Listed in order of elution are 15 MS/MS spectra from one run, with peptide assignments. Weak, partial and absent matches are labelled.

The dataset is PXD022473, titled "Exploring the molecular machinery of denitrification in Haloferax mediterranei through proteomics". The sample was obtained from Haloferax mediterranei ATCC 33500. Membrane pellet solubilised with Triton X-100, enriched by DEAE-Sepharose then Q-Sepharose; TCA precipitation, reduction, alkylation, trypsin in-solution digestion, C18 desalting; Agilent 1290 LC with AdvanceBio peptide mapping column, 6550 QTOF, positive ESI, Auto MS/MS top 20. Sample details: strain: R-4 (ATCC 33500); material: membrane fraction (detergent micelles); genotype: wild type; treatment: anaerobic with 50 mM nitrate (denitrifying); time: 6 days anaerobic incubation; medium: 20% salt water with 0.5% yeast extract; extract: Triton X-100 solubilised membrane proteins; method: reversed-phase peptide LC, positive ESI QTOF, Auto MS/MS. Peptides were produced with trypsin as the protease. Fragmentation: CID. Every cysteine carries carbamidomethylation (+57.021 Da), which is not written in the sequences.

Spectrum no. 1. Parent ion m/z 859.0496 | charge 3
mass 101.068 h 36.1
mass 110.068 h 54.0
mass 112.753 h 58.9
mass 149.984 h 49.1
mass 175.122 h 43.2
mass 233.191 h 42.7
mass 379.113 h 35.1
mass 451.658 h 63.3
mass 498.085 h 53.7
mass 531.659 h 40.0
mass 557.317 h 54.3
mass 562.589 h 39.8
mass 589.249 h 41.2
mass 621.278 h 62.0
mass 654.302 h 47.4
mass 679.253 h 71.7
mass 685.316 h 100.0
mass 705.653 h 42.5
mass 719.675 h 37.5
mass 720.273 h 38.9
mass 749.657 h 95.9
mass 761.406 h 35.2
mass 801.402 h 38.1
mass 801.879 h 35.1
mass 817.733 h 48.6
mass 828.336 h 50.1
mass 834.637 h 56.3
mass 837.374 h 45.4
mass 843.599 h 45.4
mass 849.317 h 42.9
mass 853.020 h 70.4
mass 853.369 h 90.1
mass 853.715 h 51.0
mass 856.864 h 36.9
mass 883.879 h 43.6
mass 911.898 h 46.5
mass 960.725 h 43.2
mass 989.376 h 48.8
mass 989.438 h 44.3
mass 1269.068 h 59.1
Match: no peptide assigned

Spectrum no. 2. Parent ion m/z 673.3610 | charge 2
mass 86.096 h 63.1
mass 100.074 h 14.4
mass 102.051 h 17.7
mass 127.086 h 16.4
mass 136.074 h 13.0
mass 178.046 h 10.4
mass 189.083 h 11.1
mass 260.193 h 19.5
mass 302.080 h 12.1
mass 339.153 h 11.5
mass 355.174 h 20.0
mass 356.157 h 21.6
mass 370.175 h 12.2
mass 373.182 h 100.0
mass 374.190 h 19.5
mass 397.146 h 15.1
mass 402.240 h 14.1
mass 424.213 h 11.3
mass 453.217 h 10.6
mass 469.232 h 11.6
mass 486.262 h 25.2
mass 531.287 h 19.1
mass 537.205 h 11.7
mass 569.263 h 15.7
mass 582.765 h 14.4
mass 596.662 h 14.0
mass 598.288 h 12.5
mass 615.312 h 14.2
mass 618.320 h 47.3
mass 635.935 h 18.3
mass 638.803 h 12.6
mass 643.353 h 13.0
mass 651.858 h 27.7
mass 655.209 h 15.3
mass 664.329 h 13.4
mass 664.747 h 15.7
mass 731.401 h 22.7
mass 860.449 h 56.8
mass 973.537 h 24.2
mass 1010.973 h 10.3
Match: NSK(+43.01)IEISELNR (prob. 50%) or (+43.01)-NSKIEISELNR (prob. 35%)
Ions assigned under the best match: b3 at 373.182, imm. L/I at 86.096, y7 at 860.449, y5 at 618.320, b4 at 486.262, y8 at 973.537, y6 at 731.401, b3-NH3 at 356.157, b3-H2O at 355.174, y4 at 531.287, b5 at 615.312, y3 at 402.240, b5-NH3 at 598.288, b4-NH3 at 469.232

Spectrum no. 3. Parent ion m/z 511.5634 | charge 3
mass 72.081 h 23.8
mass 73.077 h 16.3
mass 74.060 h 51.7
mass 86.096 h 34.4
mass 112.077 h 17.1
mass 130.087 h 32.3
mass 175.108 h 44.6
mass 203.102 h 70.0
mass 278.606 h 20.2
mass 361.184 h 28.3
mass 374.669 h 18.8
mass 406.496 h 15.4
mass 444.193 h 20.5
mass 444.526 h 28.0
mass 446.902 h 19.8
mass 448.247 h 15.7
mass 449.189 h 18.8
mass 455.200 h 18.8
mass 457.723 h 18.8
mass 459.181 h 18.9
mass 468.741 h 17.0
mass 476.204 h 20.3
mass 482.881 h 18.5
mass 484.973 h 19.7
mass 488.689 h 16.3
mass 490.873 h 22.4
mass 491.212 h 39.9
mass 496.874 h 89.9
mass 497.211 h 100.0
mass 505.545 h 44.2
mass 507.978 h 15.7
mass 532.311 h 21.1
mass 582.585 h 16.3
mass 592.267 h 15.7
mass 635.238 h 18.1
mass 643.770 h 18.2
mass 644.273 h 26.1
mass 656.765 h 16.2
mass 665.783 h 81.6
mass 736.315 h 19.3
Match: unassigned

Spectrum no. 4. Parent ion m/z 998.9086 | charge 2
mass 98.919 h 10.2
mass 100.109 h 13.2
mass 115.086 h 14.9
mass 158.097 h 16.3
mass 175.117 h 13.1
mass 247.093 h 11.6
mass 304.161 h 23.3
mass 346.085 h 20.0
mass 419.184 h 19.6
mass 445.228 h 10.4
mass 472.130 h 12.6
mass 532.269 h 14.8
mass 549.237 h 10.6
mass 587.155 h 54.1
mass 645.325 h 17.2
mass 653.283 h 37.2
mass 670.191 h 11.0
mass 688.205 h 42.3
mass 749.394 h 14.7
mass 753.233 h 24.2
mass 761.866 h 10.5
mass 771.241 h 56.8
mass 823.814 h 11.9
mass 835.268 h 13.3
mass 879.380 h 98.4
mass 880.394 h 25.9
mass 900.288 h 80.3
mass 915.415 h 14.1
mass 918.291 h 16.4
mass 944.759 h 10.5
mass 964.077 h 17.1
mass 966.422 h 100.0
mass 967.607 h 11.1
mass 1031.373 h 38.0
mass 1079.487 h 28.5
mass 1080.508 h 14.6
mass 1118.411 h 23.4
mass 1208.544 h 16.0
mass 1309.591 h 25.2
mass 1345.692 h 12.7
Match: S(-18.01)DGDDDTTELSPESFDER (prob. 20%) or SDGD(-18.01)DDTTELSPESFDER (prob. 20%) or SDGDD(-18.01)DTTELSPESFDER (prob. 20%) or SD(-18.01)GDDDTTELSPESFDER (prob. 20%)
Ions assigned under the best match: y8 at 966.422, y7 at 879.380, b9-H2O at 900.288, b8-H2O at 771.241, b6 at 587.155, b7 at 688.205, b10 at 1031.373, y5 at 653.283, y9 at 1079.487, y11 at 1309.591, b11 at 1118.411, y2 at 304.161, internal DDD at 346.085, y3 at 419.184, b9 at 918.291, y10 at 1208.544, y1 at 175.117, b5 at 472.130, b7-H2O at 670.191, y4-NH3 at 549.237, internal TTEL at 445.228

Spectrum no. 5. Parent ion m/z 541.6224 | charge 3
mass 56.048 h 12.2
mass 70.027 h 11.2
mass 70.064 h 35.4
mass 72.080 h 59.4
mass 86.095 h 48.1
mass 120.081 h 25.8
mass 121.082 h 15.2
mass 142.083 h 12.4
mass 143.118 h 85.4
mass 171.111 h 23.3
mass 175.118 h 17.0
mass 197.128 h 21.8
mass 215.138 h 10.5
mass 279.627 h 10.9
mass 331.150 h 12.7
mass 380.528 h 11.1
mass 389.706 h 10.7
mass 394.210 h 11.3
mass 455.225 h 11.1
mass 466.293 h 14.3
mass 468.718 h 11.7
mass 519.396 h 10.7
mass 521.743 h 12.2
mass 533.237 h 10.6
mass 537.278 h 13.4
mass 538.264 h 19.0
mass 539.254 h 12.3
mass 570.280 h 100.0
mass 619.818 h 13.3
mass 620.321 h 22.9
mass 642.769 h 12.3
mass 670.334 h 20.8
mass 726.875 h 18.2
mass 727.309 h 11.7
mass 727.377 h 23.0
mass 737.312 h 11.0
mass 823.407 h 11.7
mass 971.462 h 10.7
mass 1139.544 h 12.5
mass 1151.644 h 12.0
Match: AVITVPAYFN(+0.98)DKQR (prob. 50%) or AVITVPAYFNDKQ(+0.98)R (prob. 45%)
Ions assigned under the best match: y9²⁺ at 570.280, a2 at 143.118, imm. V at 72.080, imm. L/I at 86.095, imm. P at 70.064, imm. F at 120.081, b2 at 171.111, y12²⁺ M+1 at 727.377, internal VP at 197.128, y11²⁺ at 670.334, y12²⁺ at 726.875, y1 at 175.118, b5-H2O at 466.293, y10²⁺ at 619.818, y9 at 1139.544, y8²⁺ at 521.743, y7 at 971.462, internal IT at 215.138

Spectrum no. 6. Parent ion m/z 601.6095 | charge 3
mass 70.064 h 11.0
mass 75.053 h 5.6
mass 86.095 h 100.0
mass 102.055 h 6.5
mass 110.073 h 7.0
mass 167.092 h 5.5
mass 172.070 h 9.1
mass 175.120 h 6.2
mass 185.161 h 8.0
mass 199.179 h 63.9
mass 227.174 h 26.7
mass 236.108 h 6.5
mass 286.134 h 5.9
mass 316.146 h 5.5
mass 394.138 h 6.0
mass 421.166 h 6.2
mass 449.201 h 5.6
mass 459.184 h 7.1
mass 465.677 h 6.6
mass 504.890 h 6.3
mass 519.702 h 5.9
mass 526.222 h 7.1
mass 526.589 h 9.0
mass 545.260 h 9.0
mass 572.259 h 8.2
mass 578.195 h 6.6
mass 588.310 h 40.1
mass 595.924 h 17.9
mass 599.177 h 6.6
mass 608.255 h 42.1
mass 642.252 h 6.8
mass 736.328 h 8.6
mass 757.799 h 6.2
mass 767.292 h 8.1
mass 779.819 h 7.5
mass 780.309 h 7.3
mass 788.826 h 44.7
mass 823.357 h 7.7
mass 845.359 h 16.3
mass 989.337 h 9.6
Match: IISDFMIQGGDPTGTGR with a calcium ion in place of two protons (+37.947 Da) (unlocalised) (prob. 35%)
Ions assigned: imm. L/I at 86.095, a2 at 199.179, y15²⁺ at 788.826, y6 at 588.310, b2 at 227.174, p-NH3³⁺ at 595.924, y16²⁺ at 845.359, imm. P at 70.064, y15-H2O²⁺ at 779.819, y8-H2O at 780.309, y1 at 175.120

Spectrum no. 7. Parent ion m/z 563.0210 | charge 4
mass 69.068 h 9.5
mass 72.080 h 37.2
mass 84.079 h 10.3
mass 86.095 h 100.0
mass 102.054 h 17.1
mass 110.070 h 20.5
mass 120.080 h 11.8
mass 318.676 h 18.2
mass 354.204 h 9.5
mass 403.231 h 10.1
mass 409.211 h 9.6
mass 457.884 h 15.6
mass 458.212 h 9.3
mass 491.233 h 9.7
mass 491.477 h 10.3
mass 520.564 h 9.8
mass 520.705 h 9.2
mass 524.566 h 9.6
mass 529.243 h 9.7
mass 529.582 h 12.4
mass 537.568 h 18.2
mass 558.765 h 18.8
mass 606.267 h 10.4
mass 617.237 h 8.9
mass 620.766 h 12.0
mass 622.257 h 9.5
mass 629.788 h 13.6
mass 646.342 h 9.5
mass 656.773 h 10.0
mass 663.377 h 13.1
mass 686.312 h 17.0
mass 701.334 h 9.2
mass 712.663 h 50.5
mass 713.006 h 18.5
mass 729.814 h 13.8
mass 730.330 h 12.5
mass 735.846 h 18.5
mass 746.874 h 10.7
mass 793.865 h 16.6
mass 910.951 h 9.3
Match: LGEHNIDVLEGNEQFINAAK with a potassium ion in place of a proton (+37.956 Da) (unlocalised) (prob. 35%)
Ions assigned: imm. L/I at 86.095, y19³⁺ at 712.663, imm. V at 72.080, imm. H at 110.070, p-NH3⁴⁺ at 558.765, y13²⁺ at 735.846, imm. E at 102.054, y12²⁺ at 686.312, b13²⁺ at 729.814, y11²⁺ at 629.788, y6 at 663.377, y11-H2O²⁺ at 620.766, imm. F at 120.080, imm. K-NH3 at 84.079, y4 at 403.231, b12-NH3²⁺ at 656.773, b6-H2O at 646.342

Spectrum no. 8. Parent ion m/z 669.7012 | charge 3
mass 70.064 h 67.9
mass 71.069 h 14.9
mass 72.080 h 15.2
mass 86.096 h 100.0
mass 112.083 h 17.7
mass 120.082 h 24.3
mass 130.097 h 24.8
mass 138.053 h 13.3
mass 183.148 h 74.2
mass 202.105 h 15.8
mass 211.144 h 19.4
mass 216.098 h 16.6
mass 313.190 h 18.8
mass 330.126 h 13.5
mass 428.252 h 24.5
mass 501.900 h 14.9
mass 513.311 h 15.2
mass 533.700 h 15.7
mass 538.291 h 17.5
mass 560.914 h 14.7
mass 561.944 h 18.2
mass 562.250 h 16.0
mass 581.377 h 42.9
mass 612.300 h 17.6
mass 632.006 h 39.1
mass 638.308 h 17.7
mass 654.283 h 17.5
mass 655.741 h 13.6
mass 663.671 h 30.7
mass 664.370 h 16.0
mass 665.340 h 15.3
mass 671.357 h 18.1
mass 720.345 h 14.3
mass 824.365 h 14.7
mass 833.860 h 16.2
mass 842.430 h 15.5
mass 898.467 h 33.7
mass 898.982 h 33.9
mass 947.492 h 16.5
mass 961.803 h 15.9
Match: no peptide assigned

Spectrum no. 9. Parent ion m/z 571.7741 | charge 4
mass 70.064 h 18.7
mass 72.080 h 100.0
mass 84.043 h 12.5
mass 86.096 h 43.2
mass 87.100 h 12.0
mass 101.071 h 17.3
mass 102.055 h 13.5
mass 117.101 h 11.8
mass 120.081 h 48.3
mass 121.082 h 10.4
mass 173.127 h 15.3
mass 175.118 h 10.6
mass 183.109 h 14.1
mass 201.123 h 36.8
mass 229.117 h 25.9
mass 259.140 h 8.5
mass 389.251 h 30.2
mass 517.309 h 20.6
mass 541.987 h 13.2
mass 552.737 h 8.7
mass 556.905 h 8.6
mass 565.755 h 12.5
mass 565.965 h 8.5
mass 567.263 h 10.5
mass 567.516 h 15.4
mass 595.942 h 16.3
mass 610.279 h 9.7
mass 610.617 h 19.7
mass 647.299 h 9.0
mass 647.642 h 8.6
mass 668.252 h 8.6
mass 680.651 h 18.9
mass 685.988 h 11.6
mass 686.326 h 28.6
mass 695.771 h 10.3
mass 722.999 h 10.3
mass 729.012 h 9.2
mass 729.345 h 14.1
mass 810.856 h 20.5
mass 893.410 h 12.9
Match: VEVQPEMIGHYLGEFQLTR with a calcium ion in place of two protons (+37.947 Da) (unlocalised) (prob. 40%)
Ions assigned: imm. V at 72.080, imm. F at 120.081, imm. L/I at 86.096, a2 at 201.123, y3 at 389.251, b2 at 229.117, y4 at 517.309, b14²⁺ at 810.856, y15³⁺ M+1 at 610.617, imm. P at 70.064, imm. Q at 101.071, p-NH3⁴⁺ at 567.516, y18³⁺ M+1 at 729.345, imm. E at 102.055, imm. E-H2O at 84.043, y17³⁺ at 685.988, y1 at 175.118, p-H2O⁴⁺ at 567.263, imm. F M+1 at 121.082, y15³⁺ at 610.279, y18³⁺ at 729.012, y2-NH3 at 259.140

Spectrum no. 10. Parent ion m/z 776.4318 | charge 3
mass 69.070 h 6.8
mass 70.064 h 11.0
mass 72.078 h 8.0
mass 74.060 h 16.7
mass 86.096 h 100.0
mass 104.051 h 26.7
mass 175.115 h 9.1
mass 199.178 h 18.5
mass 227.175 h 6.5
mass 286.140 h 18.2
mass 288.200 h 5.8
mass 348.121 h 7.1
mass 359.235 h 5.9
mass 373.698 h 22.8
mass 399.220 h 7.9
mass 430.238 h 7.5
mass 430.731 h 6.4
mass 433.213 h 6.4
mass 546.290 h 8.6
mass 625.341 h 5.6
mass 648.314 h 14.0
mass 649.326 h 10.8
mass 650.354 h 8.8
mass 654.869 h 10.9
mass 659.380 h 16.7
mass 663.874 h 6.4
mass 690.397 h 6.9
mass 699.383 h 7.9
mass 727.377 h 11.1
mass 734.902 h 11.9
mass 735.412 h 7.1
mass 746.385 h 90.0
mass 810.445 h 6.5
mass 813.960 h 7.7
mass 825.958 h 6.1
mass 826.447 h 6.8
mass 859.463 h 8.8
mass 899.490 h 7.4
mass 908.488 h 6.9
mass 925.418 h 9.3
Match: ILDGLFPIAK(+43.01)GGTAAIPGPFGSGK (prob. 30%)
Ions assigned: imm. L/I at 86.096, y8 at 746.385, y8²⁺ at 373.698, a2 at 199.178, internal LDG at 286.140, y1²⁺ at 74.060, b6 at 659.380, b15²⁺ at 734.902, imm. P at 70.064, b13-H2O²⁺ at 654.869, y7 at 649.326, y9 at 859.463, b14²⁺ at 699.383, b4 at 399.220, y9²⁺ at 430.238, y19-H2O²⁺ at 899.490, y19²⁺ at 908.488, b14-H2O²⁺ at 690.397, y18-NH3²⁺ at 826.447, b2 at 227.175, b13²⁺ at 663.874, y18-H2O²⁺ at 825.958

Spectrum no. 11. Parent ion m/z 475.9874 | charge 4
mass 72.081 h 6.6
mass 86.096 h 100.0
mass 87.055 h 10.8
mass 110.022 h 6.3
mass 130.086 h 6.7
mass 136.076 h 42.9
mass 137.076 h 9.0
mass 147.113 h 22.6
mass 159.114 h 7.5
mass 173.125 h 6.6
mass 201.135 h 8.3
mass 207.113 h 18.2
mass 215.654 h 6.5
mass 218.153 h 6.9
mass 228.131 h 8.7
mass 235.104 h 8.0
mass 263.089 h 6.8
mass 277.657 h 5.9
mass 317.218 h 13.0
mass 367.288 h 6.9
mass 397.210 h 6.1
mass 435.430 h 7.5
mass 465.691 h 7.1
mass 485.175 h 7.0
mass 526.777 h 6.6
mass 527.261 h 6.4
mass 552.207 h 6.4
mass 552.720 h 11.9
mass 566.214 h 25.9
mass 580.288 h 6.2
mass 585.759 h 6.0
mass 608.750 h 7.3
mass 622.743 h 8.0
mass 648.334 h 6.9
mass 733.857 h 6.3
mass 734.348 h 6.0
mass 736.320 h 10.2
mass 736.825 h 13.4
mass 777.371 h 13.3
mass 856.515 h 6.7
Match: YALSGDELDEILNIVAK with a calcium ion in place of two protons (+37.947 Da); the site is not settled (prob. 90%)
Ions assigned: imm. L/I at 86.096, imm. Y at 136.076, y1 at 147.113, a2 at 207.113, y14²⁺ at 777.371, y3 at 317.218, imm. N at 87.055, b7 at 736.320, b2 at 235.104, y3²⁺ at 159.114, y2 at 218.153, y1-NH3 at 130.086, y9²⁺ at 526.777, imm. V at 72.081, y4²⁺ at 215.654, y13²⁺ at 733.857

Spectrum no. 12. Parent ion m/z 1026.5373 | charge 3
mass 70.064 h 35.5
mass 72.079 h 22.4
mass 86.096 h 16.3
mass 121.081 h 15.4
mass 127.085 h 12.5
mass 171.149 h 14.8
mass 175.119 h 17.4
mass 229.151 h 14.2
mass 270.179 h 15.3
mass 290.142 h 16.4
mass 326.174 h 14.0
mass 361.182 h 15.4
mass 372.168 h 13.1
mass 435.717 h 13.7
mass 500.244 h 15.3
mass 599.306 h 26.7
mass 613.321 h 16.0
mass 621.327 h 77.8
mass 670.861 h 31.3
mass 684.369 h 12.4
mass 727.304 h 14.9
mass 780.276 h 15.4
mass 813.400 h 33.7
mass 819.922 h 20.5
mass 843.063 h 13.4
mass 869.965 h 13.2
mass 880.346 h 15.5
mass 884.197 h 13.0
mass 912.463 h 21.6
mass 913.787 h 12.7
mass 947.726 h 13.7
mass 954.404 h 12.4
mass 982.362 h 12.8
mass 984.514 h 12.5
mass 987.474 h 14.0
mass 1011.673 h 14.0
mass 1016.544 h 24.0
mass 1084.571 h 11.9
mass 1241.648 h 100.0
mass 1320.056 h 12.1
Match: unidentified

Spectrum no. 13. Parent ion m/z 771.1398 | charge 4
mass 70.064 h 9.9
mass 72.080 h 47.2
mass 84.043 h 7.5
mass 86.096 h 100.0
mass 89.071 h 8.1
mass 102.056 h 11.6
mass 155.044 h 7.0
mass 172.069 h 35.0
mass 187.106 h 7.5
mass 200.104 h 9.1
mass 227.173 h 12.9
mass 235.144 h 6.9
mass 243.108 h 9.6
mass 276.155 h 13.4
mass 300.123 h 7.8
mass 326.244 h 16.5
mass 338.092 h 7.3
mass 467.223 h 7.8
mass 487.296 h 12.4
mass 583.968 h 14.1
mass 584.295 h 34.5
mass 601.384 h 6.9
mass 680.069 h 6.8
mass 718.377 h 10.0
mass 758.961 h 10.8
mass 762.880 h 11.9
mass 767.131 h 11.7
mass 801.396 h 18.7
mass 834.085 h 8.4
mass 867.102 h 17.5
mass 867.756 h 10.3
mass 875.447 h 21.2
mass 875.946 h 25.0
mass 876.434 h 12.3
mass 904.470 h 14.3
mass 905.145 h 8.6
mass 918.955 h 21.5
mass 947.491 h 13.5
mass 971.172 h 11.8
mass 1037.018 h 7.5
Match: GNAQLVLIAEDVSPEEIVMHLPELADEK, carrying a sodium ion in place of a proton (+21.982 Da) at an undetermined site (prob. 40%)
Ions assigned: imm. L/I at 86.096, imm. V at 72.080, b2 at 172.069, y15²⁺ M+1 at 875.946, y16²⁺ at 918.955, y15²⁺ at 875.447, y7 at 801.396, internal LVL at 326.244, y24³⁺ at 904.470, y15³⁺ at 583.968, y2 at 276.155, imm. E at 102.056, imm. P at 70.064, b3 at 243.108, internal AQ at 200.104, b5-NH3 at 467.223, imm. E-H2O at 84.043, internal VS at 187.106, b2-NH3 at 155.044

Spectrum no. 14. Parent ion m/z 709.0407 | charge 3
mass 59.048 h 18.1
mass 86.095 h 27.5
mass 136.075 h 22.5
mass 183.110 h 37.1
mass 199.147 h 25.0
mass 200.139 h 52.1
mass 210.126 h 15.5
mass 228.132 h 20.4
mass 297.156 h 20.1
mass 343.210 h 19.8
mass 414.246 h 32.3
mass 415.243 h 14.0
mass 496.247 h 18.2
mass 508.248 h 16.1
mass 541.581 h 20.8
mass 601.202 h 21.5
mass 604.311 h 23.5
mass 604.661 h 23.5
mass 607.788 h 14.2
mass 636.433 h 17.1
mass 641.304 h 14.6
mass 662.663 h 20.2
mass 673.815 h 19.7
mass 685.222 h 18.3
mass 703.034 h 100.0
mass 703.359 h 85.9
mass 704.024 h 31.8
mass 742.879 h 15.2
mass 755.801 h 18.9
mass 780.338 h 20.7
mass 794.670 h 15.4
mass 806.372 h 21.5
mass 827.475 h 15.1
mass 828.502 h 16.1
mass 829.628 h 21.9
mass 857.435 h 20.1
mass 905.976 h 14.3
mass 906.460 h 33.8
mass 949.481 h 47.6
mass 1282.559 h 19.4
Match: QVSPTIIFFDELDALAPAR with a sodium ion in place of a proton (+21.982 Da); the site is not settled (prob. 30%)
Ions assigned: p-H2O³⁺ at 703.034, p-NH3³⁺ at 703.359, a2 at 200.139, y17²⁺ at 949.481, y4 at 414.246, imm. L/I at 86.095, y16³⁺ at 604.311, b2 at 228.132, y15²⁺ at 857.435, b3-H2O at 297.156, y3 at 343.210, b5-NH3 at 496.247, b2-H2O at 210.126, y16²⁺ at 905.976

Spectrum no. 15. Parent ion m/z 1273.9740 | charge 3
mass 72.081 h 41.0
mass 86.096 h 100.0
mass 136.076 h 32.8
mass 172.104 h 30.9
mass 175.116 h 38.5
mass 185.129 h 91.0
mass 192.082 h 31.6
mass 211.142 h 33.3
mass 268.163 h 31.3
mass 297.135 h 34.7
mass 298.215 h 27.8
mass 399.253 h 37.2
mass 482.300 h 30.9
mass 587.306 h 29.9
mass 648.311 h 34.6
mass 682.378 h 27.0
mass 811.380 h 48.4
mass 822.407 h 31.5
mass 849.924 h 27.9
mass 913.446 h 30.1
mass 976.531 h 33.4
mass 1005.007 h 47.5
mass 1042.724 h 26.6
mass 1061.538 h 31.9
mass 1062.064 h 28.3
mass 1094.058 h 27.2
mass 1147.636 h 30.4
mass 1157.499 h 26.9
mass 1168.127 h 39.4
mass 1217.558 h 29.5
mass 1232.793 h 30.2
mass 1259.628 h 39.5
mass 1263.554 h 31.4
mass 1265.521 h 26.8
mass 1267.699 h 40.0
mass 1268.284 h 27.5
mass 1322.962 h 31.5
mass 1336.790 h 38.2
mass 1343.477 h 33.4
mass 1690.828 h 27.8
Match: none found